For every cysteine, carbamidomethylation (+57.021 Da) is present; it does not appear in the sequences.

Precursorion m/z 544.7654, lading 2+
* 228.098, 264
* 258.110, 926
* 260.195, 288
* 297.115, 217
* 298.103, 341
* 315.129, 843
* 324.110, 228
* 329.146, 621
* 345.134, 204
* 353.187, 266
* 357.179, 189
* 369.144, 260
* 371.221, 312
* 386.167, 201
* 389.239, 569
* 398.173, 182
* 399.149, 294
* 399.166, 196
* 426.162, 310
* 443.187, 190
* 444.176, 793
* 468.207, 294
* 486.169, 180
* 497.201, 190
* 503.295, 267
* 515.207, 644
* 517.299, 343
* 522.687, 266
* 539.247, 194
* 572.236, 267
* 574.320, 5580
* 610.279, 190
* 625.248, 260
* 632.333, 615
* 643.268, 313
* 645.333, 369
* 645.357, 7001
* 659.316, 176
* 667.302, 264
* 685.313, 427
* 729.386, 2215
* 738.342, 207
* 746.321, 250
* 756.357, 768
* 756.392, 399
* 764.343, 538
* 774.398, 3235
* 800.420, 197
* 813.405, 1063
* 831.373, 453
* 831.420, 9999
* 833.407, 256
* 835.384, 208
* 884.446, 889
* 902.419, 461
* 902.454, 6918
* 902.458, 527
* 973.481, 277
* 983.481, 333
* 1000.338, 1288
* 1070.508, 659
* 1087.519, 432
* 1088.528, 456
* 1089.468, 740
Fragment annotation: 260.20: y2 +LK, 389.24: y3 +E, 517.30: y4 +Q, 574.32: y5 +G, 645.36: y6 +A, 774.40: y7 +E, 831.42: y8 +G, 902.46: y9 +A, 973.48: y10 +A, 258.11: b3 +DAA, 315.13: b4 +G, 444.18: b5 +E, 515.21: b6 +A, 572.24: b7 +G, 756.39: y7-H2O, 813.41: y8-H2O, 884.45: y9-H2O, 297.12: b4-H2O, 426.16: b5-H2O, 497.20: b6-H2O, 1088.53: p, 329.15: internal-AAGE, 386.17: internal-EAGQ
Plausible peptides:
1. DAAGEAGQELK (99%)
Mods: none
Monoisotopic mass: 1087.5146 Da
Mass error: +1.5 ppm
Explained intensity: 61%
Cleavages seen: 9 of 10
Protein match: Conserved cell surface protein (CCNA_00282, A0A0H3C471)
Position in protein: 74-84
Taxon: Caulobacter vibrioides
Precursor neutral mass: 1087.516 Da
Order taken from the database: L10-K11

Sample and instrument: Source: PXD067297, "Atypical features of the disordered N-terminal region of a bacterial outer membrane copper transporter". The sample was taken from Caulobacter vibrioides NA1000. Sample details: strain: NA1000; medium: PYE. The proteins had been digested by trypsin. For these measurements the instrument was timsTOF Pro.